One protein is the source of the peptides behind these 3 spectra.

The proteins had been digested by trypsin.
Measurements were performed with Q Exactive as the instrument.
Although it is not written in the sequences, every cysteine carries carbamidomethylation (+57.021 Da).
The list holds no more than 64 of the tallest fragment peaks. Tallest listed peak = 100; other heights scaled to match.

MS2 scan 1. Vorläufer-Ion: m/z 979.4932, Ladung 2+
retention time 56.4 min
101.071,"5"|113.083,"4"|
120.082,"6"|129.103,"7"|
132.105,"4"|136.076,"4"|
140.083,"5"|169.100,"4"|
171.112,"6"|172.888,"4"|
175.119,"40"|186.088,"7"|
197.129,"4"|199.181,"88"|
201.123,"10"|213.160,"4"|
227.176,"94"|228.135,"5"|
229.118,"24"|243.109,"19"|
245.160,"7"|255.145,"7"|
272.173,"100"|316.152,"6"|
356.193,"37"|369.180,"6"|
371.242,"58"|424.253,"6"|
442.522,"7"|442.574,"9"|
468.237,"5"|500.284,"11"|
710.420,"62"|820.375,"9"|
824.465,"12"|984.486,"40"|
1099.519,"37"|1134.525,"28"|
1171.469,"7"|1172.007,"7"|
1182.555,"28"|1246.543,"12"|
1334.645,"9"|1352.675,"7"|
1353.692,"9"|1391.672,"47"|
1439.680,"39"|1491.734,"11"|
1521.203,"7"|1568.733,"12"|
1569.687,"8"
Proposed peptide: LIVESGLM[+15.9949]DCNPIEVPR, 99%
Explained peaks: y1 175.119; VP internal 197.129; a2 199.181; VE-CO internal 201.123; IV internal 213.160; b2 227.176; VE internal 229.118; y2-NH3 255.145; y2 272.173; VES internal 316.152; y3 371.242; y4 500.284; y6 710.420; y7 824.465; y8 984.486; y9 1099.519; b10 1134.525; y10-CH4SO 1182.555; y14-CH4SO 1568.733
Likely also present: LGGQIVGSISGAVMAGGSQNR (2+), giving b2 171.112; b3 228.135; b4 356.193; y8 820.375; y14 1334.645; y15 1391.672

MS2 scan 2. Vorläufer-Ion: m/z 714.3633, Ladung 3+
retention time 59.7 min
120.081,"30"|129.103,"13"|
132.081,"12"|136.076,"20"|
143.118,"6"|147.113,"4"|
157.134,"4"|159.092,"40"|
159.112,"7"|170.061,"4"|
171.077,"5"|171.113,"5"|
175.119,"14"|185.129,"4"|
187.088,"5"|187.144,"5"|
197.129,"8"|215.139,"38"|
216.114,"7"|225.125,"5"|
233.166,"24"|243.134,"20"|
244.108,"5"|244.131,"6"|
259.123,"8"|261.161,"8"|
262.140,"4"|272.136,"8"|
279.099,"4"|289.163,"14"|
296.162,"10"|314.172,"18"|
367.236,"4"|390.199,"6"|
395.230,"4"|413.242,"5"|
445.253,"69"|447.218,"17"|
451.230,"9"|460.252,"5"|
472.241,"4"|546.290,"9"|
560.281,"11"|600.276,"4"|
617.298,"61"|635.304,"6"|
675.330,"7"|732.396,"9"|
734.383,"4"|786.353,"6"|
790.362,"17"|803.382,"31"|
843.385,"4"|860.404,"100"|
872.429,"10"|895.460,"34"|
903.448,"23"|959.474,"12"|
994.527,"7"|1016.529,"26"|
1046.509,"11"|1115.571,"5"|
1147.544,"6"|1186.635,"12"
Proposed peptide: FIDKIDYVTSVGWGDGVGGR, 99%
Explained peaks: imm(F) 120.081; imm(Y) 136.076; imm(W) 159.092; y1 175.119; GW-CO internal 216.114; a2 233.166; GW internal 244.108; b4-NH3²⁺ 244.131; b2 261.161; y3-NH3 272.136; DY internal 279.099; y3 289.163; y5 445.253; DKID internal 472.241; y6 560.281; y7-NH3 600.276; y7 617.298; b6 732.396; y8-NH3 786.353; y8 803.382; y9-NH3 843.385; y9 860.404; b7 895.460; y10 959.474; b8 994.527; y11 1046.509; y12 1147.544
Likely also present: EIAVLLDEVGGADK (2+), giving y1 147.113; b2 243.134; y2 262.140; b3 314.172; y4 390.199; b4 413.242; y6 546.290; y7 675.330; y8 790.362; y9 903.448; y10 1016.529; y12 1186.635

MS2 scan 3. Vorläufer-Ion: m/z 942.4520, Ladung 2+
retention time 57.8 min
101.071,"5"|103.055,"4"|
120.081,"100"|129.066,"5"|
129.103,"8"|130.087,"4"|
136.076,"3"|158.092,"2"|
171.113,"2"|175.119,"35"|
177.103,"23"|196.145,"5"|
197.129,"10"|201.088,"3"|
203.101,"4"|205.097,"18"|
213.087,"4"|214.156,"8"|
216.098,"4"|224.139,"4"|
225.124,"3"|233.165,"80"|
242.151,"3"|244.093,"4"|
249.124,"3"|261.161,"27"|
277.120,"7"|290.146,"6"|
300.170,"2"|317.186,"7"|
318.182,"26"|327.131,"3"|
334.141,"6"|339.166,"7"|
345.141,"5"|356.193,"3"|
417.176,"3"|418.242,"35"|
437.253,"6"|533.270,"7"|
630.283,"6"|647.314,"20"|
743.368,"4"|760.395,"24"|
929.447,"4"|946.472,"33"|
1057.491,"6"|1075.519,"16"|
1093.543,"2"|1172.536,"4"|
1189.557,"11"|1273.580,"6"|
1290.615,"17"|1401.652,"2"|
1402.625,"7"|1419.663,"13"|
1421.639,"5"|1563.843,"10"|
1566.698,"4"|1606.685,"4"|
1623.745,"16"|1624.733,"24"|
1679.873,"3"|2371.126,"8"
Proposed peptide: FIGFETNEWLNDKDR, 99%
Explained peaks: imm(F) 120.081; y1-NH3 158.092; IG internal 171.113; y1 175.119; GF-CO internal 177.103; GF internal 205.097; TN internal 216.098; a2 233.165; NE internal 244.093; FE-CO internal 249.124; b2 261.161; FE internal 277.120; y2 290.146; b3-H2O 300.170; b3 318.182; ETN-H2O internal 327.131; GFE internal 334.141; ETN internal 345.141; y3 418.242; y4 533.270; y5-NH3 630.283; y5 647.314; y6-NH3 743.368; y6 760.395; y7-NH3 929.447; y7 946.472; y8 1075.519; y9-NH3 1172.536; y9 1189.557; y10-NH3 1273.580; y10 1290.615; y11-H2O 1401.652; y11-NH3 1402.625; y11 1419.663; y13 1623.745

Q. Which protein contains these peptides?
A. CoA-transferase subunit beta (gctB, A0A0B7GUQ3, Treponema phagedenis).

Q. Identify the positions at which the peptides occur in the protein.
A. LIVESGLMDCNPIEVPR (51-67), FIGFETNEWLNDKDR (87-101), FIDKIDYVTSVGWGDGVGGR (158-177).

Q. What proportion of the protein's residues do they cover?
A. 52 of its 266 residues (20%).